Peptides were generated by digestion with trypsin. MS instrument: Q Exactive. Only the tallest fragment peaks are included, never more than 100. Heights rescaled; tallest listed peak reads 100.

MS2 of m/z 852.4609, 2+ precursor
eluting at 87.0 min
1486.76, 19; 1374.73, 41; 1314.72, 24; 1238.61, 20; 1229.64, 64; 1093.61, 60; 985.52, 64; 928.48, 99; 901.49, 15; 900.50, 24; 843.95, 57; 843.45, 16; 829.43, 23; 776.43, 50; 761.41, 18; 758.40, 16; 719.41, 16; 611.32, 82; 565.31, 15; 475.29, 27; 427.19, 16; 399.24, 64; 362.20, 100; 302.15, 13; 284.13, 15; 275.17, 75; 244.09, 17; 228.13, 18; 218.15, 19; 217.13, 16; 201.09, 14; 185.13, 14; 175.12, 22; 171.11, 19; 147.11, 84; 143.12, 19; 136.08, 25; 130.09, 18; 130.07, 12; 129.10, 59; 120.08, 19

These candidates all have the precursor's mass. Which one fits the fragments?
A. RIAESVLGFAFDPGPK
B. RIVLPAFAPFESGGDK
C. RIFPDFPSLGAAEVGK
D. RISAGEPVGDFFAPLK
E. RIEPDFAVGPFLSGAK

Candidate E: RIEPDFAVGPFLSGAK. Matched b and y ions per candidate: 1 for A, 1 for B, 1 for C, 1 for D and 15 for E.

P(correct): 0.99
Assigned peaks: y4 (362.20), b8 (928.48), y1 (147.11), b5 (611.32), y3 (275.17), b9 (985.52), b11 (1229.64), b3 (399.24), y11 (1093.61), y1-H2O (129.10), precursor-NH3(2+) (843.95), y8 (776.43), y5 (475.29), a8 (900.50), b7 (829.43), internal-AV (171.11), imm(F) (120.08), internal-AV-CO (143.12), y2 (218.15), b14 (1486.76), y1-NH3 (130.09), internal-AVG (228.13), y7 (719.41), precursor-H2O(2+) (843.45), internal-GPF (302.15)